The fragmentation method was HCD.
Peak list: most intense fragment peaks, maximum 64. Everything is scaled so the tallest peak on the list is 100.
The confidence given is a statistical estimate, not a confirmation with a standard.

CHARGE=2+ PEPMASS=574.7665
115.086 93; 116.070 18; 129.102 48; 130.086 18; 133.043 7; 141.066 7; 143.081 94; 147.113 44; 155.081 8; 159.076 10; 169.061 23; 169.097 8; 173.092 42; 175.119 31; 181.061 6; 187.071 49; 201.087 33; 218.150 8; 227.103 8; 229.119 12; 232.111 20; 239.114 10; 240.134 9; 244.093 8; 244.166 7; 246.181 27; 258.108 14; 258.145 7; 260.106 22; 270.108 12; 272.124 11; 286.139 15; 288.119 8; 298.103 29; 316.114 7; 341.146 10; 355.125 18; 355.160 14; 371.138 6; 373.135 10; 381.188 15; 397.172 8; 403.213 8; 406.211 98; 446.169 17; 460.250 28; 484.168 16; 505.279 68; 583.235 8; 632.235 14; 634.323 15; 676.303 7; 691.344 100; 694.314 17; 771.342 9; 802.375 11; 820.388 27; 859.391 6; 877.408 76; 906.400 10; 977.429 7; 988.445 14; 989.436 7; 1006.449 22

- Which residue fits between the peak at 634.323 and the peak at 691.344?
  The residue matching the gap of 57.021 is glycine (G), residue mass 57.021.

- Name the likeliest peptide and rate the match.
  AAEGEGEVC(+57.02)VK, probability 0.99

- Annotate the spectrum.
  115.086 [a2], 129.102 [y1-H2O], 130.086 [y1-NH3], 133.043 [Imm-C(cam)], 143.081 [b2], 147.113 [y1], 159.076 [int(EG-CO)], 169.061 [int(EG-H2O)], 173.092 [int(AE-CO)], 187.071 [int(EG)], 201.087 [int(AE)], 229.119 [int(EV)], 232.111 [int(VC(+57.02)-CO)], 244.093 [int(GEG)], 246.181 [y2], 258.108 [int(AEG)], 260.106 [int(VC(+57.02))], 272.124 [b3], 286.139 [int(GEV)], 298.103 [int(EGE-H2O)], 316.114 [int(EGE)], 373.135 [int(EGEG)], 406.211 [y3], 446.169 [int(GEVC(+57.02))], 505.279 [y4], 634.323 [y5], 691.344 [y6], 802.375 [y7-H2O], 820.388 [y7], 859.391 [y8-H2O], 877.408 [y8], 988.445 [y9-H2O], 1006.449 [y9]

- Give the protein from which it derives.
  Long-chain-fatty-acid--CoA ligase 1 (ACSL1, P33121), residues 501 to 511.